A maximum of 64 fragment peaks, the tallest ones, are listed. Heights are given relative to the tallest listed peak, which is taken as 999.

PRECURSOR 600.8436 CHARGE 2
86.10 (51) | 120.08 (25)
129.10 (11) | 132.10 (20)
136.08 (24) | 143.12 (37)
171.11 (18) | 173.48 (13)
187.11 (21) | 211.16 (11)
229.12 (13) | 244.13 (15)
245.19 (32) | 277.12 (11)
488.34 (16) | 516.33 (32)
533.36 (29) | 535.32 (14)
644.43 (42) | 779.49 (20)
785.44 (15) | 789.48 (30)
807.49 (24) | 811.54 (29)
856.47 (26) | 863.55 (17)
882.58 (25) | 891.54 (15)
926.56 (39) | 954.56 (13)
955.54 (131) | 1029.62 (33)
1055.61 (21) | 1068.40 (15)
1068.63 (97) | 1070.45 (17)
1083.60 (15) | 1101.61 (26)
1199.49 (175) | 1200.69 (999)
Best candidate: RVLFKYFEV (90%)
Elemental formula: C60H89N13O13; Calculated mass: 1199.6703 Da; Precursor error: +2.0 ppm; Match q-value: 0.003; Protein match: Actin-related protein 10 (ACTR10, Q9NZ32); Species: Homo sapiens; Order not shown by the fragments: R1-F4
Assigned peaks: b4 at 516.33, b5 at 644.43, b6 at 807.49, b7 at 954.56, b8 at 1083.60, y2-H2O at 229.12, b6-H2O at 789.48, a4 at 488.34, a6 at 779.49, a7 at 926.56, a8 at 1055.61, p at 1200.69, imm. L/I at 86.10, imm. F at 120.08, imm. Y at 136.08

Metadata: Organism(s): Homo sapiens. Conditions of this sample: run type: fraction series; strain: SK-N-MC expressing HLA-A*02:01; material: cells; health: Ewing sarcoma; treatment: untreated; extract: HLA class I peptides (bb7.2 immunoprecipitation); fraction: 4. The workflow contained no protease digestion step. Analysis was carried out on Orbitrap Fusion.